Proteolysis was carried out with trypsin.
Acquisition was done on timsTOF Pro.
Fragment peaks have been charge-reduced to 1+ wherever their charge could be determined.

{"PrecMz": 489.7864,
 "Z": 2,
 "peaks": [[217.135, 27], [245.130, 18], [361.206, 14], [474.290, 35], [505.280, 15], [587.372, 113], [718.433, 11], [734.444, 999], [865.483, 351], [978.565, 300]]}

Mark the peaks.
[(361.206, "y3"), (474.290, "y4"), (587.372, "y5"), (734.444, "y6"), (865.483, "y7"), (245.130, "b2"), (505.280, "b4"), (217.135, "a2"), (978.565, "prec")]

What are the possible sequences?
{"IMFLLVDK": 0.99}

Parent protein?
Na(+)/H(+) exchange regulatory cofactor NHE-RF3 (Pdzk1, Q9JIL4), residues 207 to 214.

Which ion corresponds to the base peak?
The peak at m/z 734.444 comes from y6, that is, the last 6 residues (FLLVDK), charge 1+.